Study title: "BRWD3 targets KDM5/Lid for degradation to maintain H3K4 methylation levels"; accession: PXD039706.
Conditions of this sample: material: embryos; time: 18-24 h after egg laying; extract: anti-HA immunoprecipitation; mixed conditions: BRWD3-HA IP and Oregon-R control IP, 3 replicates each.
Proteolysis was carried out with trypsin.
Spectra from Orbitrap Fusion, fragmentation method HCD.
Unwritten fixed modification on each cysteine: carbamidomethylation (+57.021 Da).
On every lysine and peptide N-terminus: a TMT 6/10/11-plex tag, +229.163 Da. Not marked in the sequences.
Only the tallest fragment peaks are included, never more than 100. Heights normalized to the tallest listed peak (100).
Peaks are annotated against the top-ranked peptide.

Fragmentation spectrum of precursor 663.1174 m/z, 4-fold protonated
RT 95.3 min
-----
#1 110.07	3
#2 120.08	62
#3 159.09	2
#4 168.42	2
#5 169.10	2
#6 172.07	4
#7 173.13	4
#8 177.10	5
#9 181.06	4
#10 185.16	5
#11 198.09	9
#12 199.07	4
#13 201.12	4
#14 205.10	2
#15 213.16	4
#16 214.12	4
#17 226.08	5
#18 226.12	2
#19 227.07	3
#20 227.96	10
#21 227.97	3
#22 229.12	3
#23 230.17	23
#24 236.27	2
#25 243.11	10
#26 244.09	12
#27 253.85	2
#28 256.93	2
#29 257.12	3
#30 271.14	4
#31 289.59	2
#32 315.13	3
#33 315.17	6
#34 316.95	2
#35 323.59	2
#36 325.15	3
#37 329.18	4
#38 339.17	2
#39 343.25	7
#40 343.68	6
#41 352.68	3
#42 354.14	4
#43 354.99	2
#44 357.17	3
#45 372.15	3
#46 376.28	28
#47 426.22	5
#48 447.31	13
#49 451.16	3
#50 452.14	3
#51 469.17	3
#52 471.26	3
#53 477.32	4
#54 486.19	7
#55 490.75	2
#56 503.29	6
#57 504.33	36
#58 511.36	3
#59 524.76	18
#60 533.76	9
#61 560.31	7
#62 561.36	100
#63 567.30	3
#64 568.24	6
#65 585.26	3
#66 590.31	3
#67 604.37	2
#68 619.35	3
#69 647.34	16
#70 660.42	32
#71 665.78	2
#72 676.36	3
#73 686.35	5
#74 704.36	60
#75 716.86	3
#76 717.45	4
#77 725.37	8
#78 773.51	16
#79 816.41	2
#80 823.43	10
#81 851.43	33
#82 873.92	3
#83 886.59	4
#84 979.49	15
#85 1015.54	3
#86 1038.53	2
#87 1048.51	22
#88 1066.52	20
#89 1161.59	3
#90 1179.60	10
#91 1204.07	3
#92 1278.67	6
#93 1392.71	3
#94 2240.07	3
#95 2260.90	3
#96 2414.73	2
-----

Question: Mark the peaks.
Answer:
376.28: y1 +K
447.31: y2 +A
504.33: y3 +G
561.36: y4 +G
660.42: y5 +V
773.51: y6 +L
886.59: y7 +I
343.25: b1 +L
503.29: b2 +C
560.31: b3 +G
647.34: b4 +S
704.36: b5 +G
851.43: b6 +F
979.49: b7 +Q
1066.52: b8 +S
1179.60: b9 +I
1278.67: b10 +V
1392.71: b11 +N
686.35: b5-H2O
1048.51: b8-H2O
1161.59: b9-H2O
619.35: a4
676.36: a5
823.43: a6
1038.53: a8
172.07: int NG
173.13: int SI-CO
177.10: int GF-CO
185.16: int IV-CO
201.12: int SI
205.10: int GF
213.16: int IV
214.12: int VN
229.12: int DI
243.11: int NGA
244.09: int QD
257.12: int GAQ
271.14: int VNG
315.13: int AQD
329.18: int QSI
357.17: int QDI
372.15: int GAQD
120.08: F immonium
230.17: intact tag

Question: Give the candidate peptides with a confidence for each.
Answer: LCGSGFQSIVNGAQDILVGGAK
Estimated probability: 0.99
Alternatives: -